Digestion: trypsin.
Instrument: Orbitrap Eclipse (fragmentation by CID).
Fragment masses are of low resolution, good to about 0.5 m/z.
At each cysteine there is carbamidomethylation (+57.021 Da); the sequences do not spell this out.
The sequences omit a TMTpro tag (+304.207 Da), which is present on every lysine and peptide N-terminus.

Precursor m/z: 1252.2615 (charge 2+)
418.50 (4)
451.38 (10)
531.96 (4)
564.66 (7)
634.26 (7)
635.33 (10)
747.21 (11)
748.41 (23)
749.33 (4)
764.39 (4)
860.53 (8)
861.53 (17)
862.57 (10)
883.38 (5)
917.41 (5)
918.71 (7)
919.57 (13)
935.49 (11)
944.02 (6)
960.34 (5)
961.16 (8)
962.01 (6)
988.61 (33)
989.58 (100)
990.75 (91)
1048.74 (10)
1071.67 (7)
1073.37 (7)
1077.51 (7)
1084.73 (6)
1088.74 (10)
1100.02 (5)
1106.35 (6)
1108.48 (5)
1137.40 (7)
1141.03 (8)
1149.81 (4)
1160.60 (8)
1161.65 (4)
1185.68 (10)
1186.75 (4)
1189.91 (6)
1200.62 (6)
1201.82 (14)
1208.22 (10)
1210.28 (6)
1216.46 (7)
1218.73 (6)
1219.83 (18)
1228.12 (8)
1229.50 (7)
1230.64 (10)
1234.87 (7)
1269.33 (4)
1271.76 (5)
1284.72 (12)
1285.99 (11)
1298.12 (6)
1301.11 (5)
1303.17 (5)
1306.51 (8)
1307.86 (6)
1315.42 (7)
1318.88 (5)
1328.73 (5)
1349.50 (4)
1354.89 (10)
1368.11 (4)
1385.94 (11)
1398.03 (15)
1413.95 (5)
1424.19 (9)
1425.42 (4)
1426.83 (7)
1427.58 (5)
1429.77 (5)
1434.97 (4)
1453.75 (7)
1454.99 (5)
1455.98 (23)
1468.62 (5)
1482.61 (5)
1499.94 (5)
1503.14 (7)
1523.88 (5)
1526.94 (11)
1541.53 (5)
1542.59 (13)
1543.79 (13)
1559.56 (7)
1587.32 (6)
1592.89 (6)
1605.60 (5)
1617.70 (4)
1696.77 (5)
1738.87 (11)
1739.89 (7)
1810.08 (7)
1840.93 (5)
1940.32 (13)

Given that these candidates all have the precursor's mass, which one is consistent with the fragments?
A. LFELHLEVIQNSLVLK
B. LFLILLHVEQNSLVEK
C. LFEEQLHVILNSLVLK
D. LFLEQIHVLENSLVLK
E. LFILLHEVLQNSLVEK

D. Count the b and y ions that match: 13 for A, 3 for B, 12 for C, 17 for D and 5 for E.

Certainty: very high
Interpreted peaks:
m/z 451.38: y1+
m/z 564.66: y2+
m/z 1219.83: y8+
m/z 1318.88: y9+
m/z 1455.98: y10+
m/z 418.50: b1+
m/z 935.49: b5+
m/z 1048.74: b6+
m/z 1185.68: b7+
m/z 1284.72: b8+
m/z 1398.03: b9+
m/z 1526.94: b10+
m/z 1940.32: b14+
m/z 1088.74: y7-H2O+
m/z 1201.82: y8-H2O+
m/z 961.16: y14-H2O++
m/z 918.71: b5-NH3+
m/z 1186.75: b7+ isotope